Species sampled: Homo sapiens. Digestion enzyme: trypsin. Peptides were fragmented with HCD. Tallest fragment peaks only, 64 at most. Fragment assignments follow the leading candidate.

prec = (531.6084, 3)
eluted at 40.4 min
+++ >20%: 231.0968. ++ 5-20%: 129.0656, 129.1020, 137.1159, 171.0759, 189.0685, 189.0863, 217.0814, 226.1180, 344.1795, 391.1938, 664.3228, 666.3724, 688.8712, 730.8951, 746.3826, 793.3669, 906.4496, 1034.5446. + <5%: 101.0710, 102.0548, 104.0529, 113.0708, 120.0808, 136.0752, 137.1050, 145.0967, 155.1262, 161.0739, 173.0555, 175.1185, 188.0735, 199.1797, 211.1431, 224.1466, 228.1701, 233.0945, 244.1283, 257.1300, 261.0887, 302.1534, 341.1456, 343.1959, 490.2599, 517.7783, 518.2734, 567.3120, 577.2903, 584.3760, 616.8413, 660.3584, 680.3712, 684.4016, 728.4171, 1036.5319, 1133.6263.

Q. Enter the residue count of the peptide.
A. Length: 15 residues.

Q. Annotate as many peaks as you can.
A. 175.12 -> y1 +R, 391.19 -> y3 +SE, 490.26 -> y4 +V, 577.29 -> y5 +S, 664.32 -> y6 +S, 793.37 -> y7 +E, 906.45 -> y8 +L, 1034.54 -> y9 +K, 517.78 -> y9²⁺, 1133.63 -> y10 +V, 567.31 -> y10²⁺, 616.84 -> y11²⁺ +V, 660.36 -> y12²⁺ +S, 688.87 -> y13²⁺ +G, 746.38 -> y14²⁺ +D, 217.08 -> b2 +TD, 189.09 -> a2, 226.12 -> internal GSV-H2O, 244.13 -> internal GSV, 343.20 -> internal GSVV, 102.05 -> immonium E

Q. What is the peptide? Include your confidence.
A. TDGSVVKLESSVSER
P(correct): 0.99
Could also be: none in contention

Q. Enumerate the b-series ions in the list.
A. b2.